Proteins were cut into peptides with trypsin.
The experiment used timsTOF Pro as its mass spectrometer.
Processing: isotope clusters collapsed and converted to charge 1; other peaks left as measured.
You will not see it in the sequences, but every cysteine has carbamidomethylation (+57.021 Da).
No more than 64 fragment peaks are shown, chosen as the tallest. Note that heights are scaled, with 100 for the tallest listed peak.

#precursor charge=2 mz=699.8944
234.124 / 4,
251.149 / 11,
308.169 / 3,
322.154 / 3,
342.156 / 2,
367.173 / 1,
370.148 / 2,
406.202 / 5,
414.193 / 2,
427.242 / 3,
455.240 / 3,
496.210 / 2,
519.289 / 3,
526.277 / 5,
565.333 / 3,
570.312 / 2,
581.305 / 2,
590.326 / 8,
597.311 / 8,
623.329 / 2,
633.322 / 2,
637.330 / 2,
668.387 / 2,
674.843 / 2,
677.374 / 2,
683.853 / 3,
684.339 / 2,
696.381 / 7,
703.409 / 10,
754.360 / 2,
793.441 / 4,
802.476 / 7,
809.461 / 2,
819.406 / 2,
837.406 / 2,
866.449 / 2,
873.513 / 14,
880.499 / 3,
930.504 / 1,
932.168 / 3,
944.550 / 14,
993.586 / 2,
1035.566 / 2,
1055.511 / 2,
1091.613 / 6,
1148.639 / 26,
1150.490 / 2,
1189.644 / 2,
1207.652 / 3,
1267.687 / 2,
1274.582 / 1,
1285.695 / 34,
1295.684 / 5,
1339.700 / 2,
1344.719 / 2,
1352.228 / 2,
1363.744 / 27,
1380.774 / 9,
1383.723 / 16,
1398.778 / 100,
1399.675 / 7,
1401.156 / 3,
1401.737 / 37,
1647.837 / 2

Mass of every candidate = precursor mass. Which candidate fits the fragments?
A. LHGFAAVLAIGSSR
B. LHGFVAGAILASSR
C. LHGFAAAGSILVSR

Option A. How many b and y ions match? 19 for A, 7 for B and 11 for C.

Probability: 0.99
Fragment matches: y4 at 406.20; y5 at 519.29; y6 at 590.33; y7 at 703.41; y8 at 802.48; y9 at 873.51; y10 at 944.55; y11 at 1091.61; y12 at 1148.64; y13 at 1285.70; b2 at 251.15; b3 at 308.17; b4 at 455.24; b5 at 526.28; b6 at 597.31; b7 at 696.38; b8 at 809.46; b9 at 880.50; b10 at 993.59; y13-H2O at 1267.69; a4 at 427.24; a7 at 668.39; precursor at 1398.78; int HGF at 342.16